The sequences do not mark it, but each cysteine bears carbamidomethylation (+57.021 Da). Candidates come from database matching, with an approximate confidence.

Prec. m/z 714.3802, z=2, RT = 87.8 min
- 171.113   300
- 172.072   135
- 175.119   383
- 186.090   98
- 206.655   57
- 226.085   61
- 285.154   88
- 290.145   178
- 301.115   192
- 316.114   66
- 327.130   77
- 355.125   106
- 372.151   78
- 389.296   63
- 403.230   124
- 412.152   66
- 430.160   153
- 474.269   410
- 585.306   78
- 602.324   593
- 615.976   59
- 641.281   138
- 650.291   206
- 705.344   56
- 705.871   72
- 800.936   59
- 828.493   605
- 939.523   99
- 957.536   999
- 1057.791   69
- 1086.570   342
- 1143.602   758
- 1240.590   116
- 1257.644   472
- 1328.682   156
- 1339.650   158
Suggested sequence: VANGEEILQAIDR
How sure: secure
Modified residues: none
Chemical formula: C60H102N18O22
Calculated monoisotopic mass: 1426.7416 Da
Backbone bonds with an ion: 11 of 12
Protein match: phosphoglycerate mutase (2,3-diphosphoglycerate-independent) (RvY_03753-1, A0A1D1UST7)
Protein positions: 217-229
Taxon: Ramazzottius varieornatus
Order not shown by the fragments: none
Peak identities:
mz,ion
171.113,b2
172.072,internal-NG
175.119,y1
285.154,b3
290.145,y2
301.115,internal-NGE
316.114,internal-GEE
372.151,internal-ANGE
403.230,y3
430.160,internal-NGEE
474.269,y4
602.324,y5
705.871,prec-NH3++
828.493,y7
939.523,y8-H2O
957.536,y8
1086.570,y9
1143.602,y10
1257.644,y11
1328.682,y12

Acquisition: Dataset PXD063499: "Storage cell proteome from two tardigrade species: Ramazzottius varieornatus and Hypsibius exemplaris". The study covers Ramazzottius varieornatus and Hypsibius exemplaris. Recorded for this sample: material: storage cells; treatment: starved 48 h. Protease for the digest: trypsin. Fragmentation by HCD; spectra measured on Orbitrap Exploris 480.